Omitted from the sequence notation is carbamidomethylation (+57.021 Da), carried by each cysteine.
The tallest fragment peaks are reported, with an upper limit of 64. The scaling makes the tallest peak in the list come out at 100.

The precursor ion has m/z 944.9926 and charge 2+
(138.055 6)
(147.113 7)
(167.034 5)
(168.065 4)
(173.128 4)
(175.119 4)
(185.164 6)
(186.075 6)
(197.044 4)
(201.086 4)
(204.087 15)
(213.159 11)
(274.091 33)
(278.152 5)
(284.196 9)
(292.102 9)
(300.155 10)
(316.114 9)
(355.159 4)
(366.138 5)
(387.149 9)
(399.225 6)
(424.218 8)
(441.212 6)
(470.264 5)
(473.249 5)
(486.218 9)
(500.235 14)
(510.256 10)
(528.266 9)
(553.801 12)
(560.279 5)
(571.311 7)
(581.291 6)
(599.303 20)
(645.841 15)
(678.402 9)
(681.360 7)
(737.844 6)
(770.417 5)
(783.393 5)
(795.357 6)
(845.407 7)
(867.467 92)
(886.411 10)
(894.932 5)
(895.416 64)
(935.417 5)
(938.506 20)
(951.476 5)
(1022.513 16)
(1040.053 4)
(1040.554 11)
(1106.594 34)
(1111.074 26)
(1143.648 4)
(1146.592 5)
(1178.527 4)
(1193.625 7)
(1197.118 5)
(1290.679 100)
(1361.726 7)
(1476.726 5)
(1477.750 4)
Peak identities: 175.119: y1 | 185.164: a2 | 201.086: internal AE | 213.159: b2 | 284.196: b3 | 300.155: internal VAE | 316.114: internal AED | 387.149: internal AEDA | 424.218: internal PSPAA | 473.249: y5 | 510.256: b5-H2O | 528.266: b5 | 553.801: y12²⁺ | 560.279: y6 | 571.311: a6 | 581.291: b6-H2O | 599.303: b6 | 645.841: y14²⁺ | 681.360: y15²⁺ | 770.417: y8 | 783.393: b8 | 867.467: y9 | 938.506: y10 | 951.476: b10 | 1022.513: b11 | 1106.594: y12 | 1193.625: y13 | 1290.679: y14 | 1361.726: y15
Possible identities:
1) LVAEDAPSPAAPPLSSGGPR | firm, 99%
Elemental formula: C82H133N23O28
Calculated monoisotopic mass: 1887.9690 Da
Explained intensity: 58%
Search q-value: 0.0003
From protein: High affinity cAMP-specific and IBMX-insensitive 3',5'-cyclic phosphodiesterase 8A (PDE8A, O60658)
Location: 13-32

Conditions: The analysed material came from Homo sapiens. Conditions of this sample: strain: HEK293T; material: TRIM72-bound microvesicle fraction (size exclusion chromatography); genotype: overexpression of 2xStrep-tagged human TRIM72; time: 48 h after transfection; extract: streptactin affinity purification and size exclusion fraction, FASP digest. Protease for the digest: trypsin. Fragmentation was carried out by HCD, with Q Exactive as the instrument.